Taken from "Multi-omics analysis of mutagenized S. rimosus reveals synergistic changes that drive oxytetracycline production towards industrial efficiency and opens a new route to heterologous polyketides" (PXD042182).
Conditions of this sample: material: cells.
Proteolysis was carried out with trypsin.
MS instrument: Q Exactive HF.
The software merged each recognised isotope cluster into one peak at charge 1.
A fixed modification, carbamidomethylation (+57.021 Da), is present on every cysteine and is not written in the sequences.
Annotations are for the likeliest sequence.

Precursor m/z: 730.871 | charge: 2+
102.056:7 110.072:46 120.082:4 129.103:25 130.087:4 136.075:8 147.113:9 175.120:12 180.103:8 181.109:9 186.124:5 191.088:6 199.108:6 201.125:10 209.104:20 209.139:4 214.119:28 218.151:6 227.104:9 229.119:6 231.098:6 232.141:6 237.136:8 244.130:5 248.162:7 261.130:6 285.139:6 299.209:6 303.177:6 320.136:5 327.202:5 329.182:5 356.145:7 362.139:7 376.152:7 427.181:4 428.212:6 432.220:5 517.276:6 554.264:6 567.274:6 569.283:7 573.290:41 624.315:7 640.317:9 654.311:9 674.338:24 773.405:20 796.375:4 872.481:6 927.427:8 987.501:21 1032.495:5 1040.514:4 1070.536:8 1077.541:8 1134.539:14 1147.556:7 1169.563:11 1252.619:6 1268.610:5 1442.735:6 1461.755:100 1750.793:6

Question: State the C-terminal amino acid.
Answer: The residue is lysine (K).

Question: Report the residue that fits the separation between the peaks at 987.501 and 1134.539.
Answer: The residue mass of methionine (M) with oxidation is 147.035, which matches the gap of 147.038.

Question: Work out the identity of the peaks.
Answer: [(147.113, "y1"), (218.151, "y2"), (573.290, "y5"), (674.338, "y6"), (773.405, "y7"), (872.481, "y8"), (987.501, "y9"), (1134.539, "y10"), (624.315, "y11(2+)"), (214.119, "b3"), (327.202, "b4"), (129.103, "y1-18"), (130.087, "y1-17"), (201.125, "y2-17"), (329.182, "y3-18"), (1070.536, "y10-64"), (186.124, "a3"), (299.209, "a4"), (356.145, "internal PEE"), (362.139, "internal M[+15.9949]DV"), (376.152, "internal IM[+15.9949]D"), (427.181, "internal PEEA"), (102.056, "Imm-E")]

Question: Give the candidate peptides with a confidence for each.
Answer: GGVIM[+15.9949]DVVTPEEAK 0.99

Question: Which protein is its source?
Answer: Pyridoxal 5'-phosphate synthase subunit PdxS (pdxS, A0ABY3ZAM8), residues 34 to 47.

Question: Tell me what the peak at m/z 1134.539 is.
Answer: That's y10 at m/z 1134.539, in other words the last 10 residues (MDVVTPEEAK), charge 1+.